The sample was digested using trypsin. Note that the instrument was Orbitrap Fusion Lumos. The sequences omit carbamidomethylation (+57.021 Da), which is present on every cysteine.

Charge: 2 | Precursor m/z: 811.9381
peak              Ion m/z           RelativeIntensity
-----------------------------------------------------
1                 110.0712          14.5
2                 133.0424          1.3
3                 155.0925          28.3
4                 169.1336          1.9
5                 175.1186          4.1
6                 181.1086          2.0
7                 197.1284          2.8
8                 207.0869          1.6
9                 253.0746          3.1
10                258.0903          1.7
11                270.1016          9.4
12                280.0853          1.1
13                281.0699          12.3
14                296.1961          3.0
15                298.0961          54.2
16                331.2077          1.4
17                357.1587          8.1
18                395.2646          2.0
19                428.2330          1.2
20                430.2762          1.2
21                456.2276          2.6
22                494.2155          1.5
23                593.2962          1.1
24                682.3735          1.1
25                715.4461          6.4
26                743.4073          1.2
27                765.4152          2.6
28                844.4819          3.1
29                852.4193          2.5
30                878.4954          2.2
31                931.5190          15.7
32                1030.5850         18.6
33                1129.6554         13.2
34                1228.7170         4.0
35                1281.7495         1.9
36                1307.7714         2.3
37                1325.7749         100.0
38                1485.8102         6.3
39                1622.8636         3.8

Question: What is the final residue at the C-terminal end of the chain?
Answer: Arginine, i.e. R.

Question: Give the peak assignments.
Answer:
y1: 175.1186
y3: 331.2077
y4: 430.2762
y7: 715.4461
y8: 844.4819
y9: 931.5190
y10: 1030.5850
y11: 1129.6554
y12: 1228.7170
y13: 1325.7749
y14: 1485.8102
y14²⁺: 743.4073
b2: 298.0961
b4: 494.2155
y13-H2O: 1307.7714
b2-H2O: 280.0853
a2: 270.1016
parent: 1622.8636
internal PV-CO: 169.1336
internal PV: 197.1284
internal CP: 258.0903
internal PVV: 296.1961
internal CPV: 357.1587
internal PVVV: 395.2646
internal CPVV: 456.2276
imm H: 110.0712
imm C(cam): 133.0424

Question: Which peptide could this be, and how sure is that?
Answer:
#1 HCPVVVSEATIVGVR [high, 99%]

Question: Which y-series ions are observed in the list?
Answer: y1, y3, y4, y7, y8, y9, y10, y11, y12, y13 and y14.

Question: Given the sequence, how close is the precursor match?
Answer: Error in ppm: +0.4 (calculated m/z 811.9378).

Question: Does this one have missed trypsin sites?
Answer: The peptide contains none.

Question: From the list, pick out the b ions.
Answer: b2 and b4.